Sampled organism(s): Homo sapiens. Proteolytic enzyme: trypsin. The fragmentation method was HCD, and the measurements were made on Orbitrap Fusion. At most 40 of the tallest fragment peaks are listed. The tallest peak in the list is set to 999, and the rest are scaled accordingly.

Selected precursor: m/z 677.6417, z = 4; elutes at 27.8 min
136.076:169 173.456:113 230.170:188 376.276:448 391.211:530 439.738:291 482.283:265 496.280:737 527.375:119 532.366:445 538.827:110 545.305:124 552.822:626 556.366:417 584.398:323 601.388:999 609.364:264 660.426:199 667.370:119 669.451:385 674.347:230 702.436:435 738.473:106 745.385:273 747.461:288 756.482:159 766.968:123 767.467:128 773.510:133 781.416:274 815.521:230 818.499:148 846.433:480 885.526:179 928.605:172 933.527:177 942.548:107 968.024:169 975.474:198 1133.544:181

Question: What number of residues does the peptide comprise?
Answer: Length: 18 residues.

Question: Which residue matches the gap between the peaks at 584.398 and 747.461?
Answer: The observed gap, 163.063, agrees with the residue mass of tyrosine (Y), 163.063.

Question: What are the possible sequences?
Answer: (tmt)-ALLGYADNQC(cam)K(tmt)LELQGVK(tmt)
ID confidence: 0.99

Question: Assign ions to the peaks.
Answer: 136.076 = immonium Y, 230.170 = whole tag, 376.276 = y1, 527.375 = b3, 532.366 = y3, 584.398 = b4, 660.426 = y4, 747.461 = b5, 756.482 = y5-17, 766.968 = y9(2+), 767.467 = y9(2+) 13C, 773.510 = y5, 818.499 = b6, 885.526 = y6-17, 933.527 = b7, 968.024 = b13(2+)

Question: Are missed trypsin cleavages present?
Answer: Total missed: 1 (after K11).

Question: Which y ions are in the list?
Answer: y1, y3, y4, y5 and y9.

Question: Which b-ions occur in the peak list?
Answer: b3, b4, b5, b6, b7 and b13.

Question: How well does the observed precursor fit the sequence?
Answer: Using the theoretical m/z of 677.6410, one obtains an error of +1.1 ppm.